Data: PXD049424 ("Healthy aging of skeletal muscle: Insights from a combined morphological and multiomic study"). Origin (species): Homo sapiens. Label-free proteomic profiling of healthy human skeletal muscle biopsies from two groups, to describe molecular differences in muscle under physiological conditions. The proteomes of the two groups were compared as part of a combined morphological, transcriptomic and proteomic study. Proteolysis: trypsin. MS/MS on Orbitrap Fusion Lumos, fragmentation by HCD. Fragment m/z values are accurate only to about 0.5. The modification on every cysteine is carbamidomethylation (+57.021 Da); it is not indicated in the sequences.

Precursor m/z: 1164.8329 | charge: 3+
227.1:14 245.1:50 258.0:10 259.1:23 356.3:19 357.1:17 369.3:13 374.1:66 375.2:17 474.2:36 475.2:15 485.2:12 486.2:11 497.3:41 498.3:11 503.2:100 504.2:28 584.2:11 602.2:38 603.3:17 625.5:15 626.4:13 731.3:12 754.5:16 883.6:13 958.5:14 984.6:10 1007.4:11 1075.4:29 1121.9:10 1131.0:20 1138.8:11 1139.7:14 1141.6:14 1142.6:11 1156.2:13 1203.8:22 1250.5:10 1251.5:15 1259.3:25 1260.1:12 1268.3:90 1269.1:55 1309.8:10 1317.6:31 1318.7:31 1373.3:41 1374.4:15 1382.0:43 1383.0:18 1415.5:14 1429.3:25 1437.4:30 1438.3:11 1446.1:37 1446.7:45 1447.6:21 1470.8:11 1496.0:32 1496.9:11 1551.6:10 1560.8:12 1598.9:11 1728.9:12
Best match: [Acetyl]-SDEEVEQVEEQYEEEEEAQEEEEKPRPK (very high, 99%)
PTMs: acetylation on the N-terminus | Monoisotopic mass: 3491.4860 Da | Explained intensity: 56% | From protein: Isoform 5 of Troponin T, fast skeletal muscle (TNNT3, P45378-5) | Precursor neutral mass: 3491.477 Da | Residues the ladder does not order: Y12-E15, E16-Q19, P25-K28
What each peak is:
mz,ion
503.2,b4
1268.3,y20^2
374.1,b3
245.1,b2
1382.0,y22^2
497.3,y4
602.2,b5
1446.1,y23^2
1496.0,y24^2
1317.6,y21^2
1075.4,y17^2
504.2,b4 iso1
1203.8,y19^2
603.3,b5 iso1
375.2,b3 iso1
754.5,y6
625.5,y5
1141.6,y9
958.5,b8 or y23-H2O^3
227.1,y2-NH3 or b2-H2O
883.6,y7 or b14^2
485.2,b4-H2O
731.3,b6
1598.9,y13
584.2,b5-H2O
498.3,y4 iso1
1138.8,y18^2
1142.6,y9 iso1
984.6,y16-H2O^2
1121.9,y27^3